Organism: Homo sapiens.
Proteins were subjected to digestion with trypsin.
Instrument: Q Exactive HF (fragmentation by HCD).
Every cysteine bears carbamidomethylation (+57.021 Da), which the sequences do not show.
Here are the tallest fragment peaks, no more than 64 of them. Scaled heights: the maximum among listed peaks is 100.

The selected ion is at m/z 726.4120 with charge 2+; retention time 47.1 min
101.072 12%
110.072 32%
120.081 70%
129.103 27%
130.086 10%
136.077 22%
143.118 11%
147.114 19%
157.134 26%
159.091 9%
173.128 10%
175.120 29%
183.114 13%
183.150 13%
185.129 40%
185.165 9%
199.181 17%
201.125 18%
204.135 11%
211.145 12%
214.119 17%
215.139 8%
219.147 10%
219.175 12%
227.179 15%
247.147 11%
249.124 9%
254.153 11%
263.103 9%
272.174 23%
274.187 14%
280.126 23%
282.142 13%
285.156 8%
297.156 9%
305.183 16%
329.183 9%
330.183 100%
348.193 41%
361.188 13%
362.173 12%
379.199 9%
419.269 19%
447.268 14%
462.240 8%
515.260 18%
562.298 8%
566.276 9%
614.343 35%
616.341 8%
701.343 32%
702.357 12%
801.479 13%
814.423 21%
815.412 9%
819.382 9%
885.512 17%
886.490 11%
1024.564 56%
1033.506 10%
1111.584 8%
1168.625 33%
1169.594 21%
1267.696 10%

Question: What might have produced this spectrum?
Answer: {"ALVGSPIIWGGEPR": "99%"}

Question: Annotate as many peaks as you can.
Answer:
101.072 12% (unknown)
110.072 32% (unknown)
120.081 70% (unknown)
129.103 27% (unknown)
130.086 10% (unknown)
136.077 22% (unknown)
143.118 11% (unknown)
147.114 19% (unknown)
157.134 26% (a2)
159.091 9% (imm W)
173.128 10% (unknown)
175.120 29% (y1)
183.114 13% (unknown)
183.150 13% (unknown)
185.129 40% (b2)
185.165 9% (unknown)
199.181 17% (unknown)
201.125 18% (unknown)
204.135 11% (unknown)
211.145 12% (unknown)
214.119 17% (unknown)
215.139 8% (unknown)
219.147 10% (unknown)
219.175 12% (unknown)
227.179 15% (unknown)
247.147 11% (unknown)
249.124 9% (unknown)
254.153 11% (unknown)
263.103 9% (unknown)
272.174 23% (y2)
274.187 14% (unknown)
280.126 23% (unknown)
282.142 13% (unknown)
285.156 8% (unknown)
297.156 9% (unknown)
305.183 16% (unknown)
329.183 9% (unknown)
330.183 100% (unknown)
348.193 41% (unknown)
361.188 13% (unknown)
362.173 12% (unknown)
379.199 9% (unknown)
419.269 19% (unknown)
447.268 14% (unknown)
462.240 8% (unknown)
515.260 18% (y5)
562.298 8% (unknown)
566.276 9% (unknown)
614.343 35% (unknown)
616.341 8% (unknown)
701.343 32% (y6)
702.357 12% (unknown)
801.479 13% (unknown)
814.423 21% (y7)
815.412 9% (unknown)
819.382 9% (unknown)
885.512 17% (unknown)
886.490 11% (unknown)
1024.564 56% (y9)
1033.506 10% (unknown)
1111.584 8% (y10)
1168.625 33% (y11)
1169.594 21% (unknown)
1267.696 10% (y12)

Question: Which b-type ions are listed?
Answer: b2.

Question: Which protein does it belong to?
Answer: Acyl-coenzyme A thioesterase 1 (ACOT1, Q86TX2), residues 376 to 389; number of other genes with the same peptide: 1.

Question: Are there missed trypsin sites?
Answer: None were missed.